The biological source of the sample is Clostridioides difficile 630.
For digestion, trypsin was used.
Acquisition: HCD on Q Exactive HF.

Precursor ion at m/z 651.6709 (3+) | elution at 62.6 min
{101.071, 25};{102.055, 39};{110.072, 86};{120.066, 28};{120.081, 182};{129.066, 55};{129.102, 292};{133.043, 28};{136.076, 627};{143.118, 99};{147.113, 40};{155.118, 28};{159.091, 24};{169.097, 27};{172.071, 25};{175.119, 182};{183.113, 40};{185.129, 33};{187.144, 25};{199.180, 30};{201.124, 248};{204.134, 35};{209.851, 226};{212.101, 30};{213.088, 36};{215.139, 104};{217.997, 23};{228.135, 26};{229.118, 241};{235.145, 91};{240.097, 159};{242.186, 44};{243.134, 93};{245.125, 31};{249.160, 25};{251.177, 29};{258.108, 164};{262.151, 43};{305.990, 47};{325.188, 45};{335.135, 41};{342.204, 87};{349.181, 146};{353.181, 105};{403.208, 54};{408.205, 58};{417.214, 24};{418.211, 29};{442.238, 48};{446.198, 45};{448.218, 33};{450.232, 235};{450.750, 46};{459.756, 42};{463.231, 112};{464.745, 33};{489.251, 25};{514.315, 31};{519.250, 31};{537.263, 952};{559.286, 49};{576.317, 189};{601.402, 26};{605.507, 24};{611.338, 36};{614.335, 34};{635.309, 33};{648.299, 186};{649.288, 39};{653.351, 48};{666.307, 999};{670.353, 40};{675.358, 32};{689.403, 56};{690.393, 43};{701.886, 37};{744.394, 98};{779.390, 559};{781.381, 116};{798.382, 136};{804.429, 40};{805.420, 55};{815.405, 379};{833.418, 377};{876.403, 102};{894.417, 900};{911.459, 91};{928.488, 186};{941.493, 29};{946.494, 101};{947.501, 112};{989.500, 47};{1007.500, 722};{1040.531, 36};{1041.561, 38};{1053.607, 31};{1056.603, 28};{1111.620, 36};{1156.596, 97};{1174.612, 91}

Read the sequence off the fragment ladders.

The precursor ion (m/z 651.6709, charge 3+) has a neutral mass of 1951.991 Da.

y series, reading in from the C-terminus, initial value water plus a proton (19.018):
y1 175.119: +156.101 = R
y2 262.151: +87.032 = S
y3 349.181: +87.030 = S
y4 450.232: +101.051 = T
y5 537.263: +87.031 = S
y6 666.307: +129.044 = E
y7 779.390: +113.083 = L/I
y8 894.417: +115.027 = D
y9 1007.500: +113.083 = L/I
MH+ minus the last y ion: 945.50 = a gap (residues unknown)

b series read N-terminus first; origin at a proton (1.007):
b2 258.108: +257.101 = possibly A + W, or C(+57.02) + P, or E + Q
b 670.353: +412.245 = a gap (residues unknown)
b 833.418: +163.065 = Y
b 946.494: +113.076 = L/I
b 1174.612: +228.118 = possibly D + L/I, or E + V

Partial sequence: (257.101 Da)(412.245 Da)YLLDLESTSSR. L stands for leucine or isoleucine, which have the same mass.

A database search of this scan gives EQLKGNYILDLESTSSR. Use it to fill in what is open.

257.101 Da is EQ, whose residues add up to 257.101.
412.245 Da is LKGN, whose residues add up to 412.243.
Whole peptide: calculated 1951.985 Da, measured 1951.991.

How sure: confident, 99%
Peak assignments:
175.12,y1 +R
262.15,y2 +S
349.18,y3 +S
450.23,y4 +T
537.26,y5 +S
666.31,y6 +E
779.39,y7 +L
894.42,y8 +D
1007.50,y9 +L
258.11,b2 +EQ
670.35,b6
833.42,b7 +Y
417.21,b7++
946.49,b8 +I
1174.61,b10 +LD
245.13,y2-NH3
519.25,y5-H2O
648.30,y6-H2O
876.40,y8-H2O
989.50,y9-H2O
240.10,b2-H2O
353.18,b3-H2O
815.41,b7-H2O
408.21,b7-H2O++
928.49,b8-H2O
464.75,b8-H2O++
1156.60,b10-H2O
102.06,a1
805.42,a7
172.07,internal-GN
201.12,internal-LD-CO
215.14,internal-LE-CO
229.12,internal-LD
242.19,internal-LK
243.13,internal-LE
335.14,internal-GNY
342.20,internal-ILD
448.22,internal-GNYI
463.23,internal-KGNY
101.07,Imm-Q
136.08,Imm-Y
947.50,b8 iso1